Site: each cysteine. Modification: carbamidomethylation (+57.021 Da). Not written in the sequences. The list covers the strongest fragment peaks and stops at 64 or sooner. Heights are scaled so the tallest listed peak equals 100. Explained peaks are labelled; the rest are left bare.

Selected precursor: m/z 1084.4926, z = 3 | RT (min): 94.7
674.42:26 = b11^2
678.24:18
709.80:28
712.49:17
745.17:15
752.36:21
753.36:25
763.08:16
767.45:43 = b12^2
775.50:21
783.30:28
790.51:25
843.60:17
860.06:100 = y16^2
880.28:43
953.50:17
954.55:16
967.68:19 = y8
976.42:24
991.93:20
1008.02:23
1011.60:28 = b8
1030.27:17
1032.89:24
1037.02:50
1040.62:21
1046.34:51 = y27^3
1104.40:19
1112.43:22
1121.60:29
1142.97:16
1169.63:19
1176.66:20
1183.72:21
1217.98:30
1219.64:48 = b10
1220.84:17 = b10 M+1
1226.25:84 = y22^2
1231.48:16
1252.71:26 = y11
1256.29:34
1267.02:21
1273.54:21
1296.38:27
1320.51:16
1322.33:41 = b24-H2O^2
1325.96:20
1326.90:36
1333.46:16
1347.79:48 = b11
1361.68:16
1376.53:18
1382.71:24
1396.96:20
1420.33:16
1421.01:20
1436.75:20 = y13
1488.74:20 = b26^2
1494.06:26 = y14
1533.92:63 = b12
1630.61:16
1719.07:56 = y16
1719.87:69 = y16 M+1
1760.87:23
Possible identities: {"DGW(+31.99)HSWPIAHQWPQGPSAVDAAFSWEEK": 0.20, "DGWHSW(+31.99)PIAHQWPQGPSAVDAAFSWEEK": 0.20, "something else": 0.60}
Positional isomers that this scan does not fully resolve.
Neutral mass: 3250.456 Da

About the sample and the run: Sample species: Homo sapiens. The sample: material: blood plasma, immunodepleted of 14 abundant proteins. Enzyme: trypsin. Acquisition: CID on LTQ Orbitrap Elite. Fragment masses are of low resolution, good to about 0.5 m/z.